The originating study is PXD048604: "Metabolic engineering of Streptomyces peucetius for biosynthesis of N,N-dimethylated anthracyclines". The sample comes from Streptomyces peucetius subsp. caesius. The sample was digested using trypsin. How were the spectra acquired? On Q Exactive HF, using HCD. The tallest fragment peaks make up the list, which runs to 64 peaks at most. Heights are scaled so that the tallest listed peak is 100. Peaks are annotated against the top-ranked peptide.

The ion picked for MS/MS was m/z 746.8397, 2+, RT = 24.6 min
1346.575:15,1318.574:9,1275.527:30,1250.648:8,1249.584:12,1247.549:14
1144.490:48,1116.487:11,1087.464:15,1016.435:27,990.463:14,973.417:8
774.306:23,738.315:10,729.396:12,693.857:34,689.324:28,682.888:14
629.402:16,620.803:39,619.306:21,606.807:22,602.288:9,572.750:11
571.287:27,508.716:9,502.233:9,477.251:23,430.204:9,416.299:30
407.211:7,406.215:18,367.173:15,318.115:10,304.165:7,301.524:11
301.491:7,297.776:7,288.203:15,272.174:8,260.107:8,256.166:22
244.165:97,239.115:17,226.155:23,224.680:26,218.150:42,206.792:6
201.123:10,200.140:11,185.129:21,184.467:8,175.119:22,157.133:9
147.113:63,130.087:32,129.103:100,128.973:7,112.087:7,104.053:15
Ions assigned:
m/z 104.053: imm M
m/z 112.087: imm R-NH3
m/z 129.103: y1-H2O
m/z 130.087: y1-NH3
m/z 147.113: y1
m/z 200.140: y2-H2O
m/z 201.123: y2-NH3
m/z 218.150: y2
m/z 260.107: int(AGM)
m/z 406.215: y4
m/z 430.204: int(SGER)
m/z 477.251: y5
m/z 508.716: b9 2+
m/z 572.750: b11 2+
m/z 689.324: y13 2+
m/z 738.315: precursor-NH3 2+
m/z 774.306: b7
m/z 1016.435: b9
m/z 1087.464: b10
m/z 1144.490: b11
m/z 1275.527: b12
m/z 1318.574: a13
m/z 1346.575: b13
Leading candidate: DSGERNDLEAGMAK [99%]
Modified residues: none; Backbone bonds with an ion: 7 of 13; Protein's organism: Streptomyces peucetius; Order not fixed by the main ion series: S2-D7, L8-E9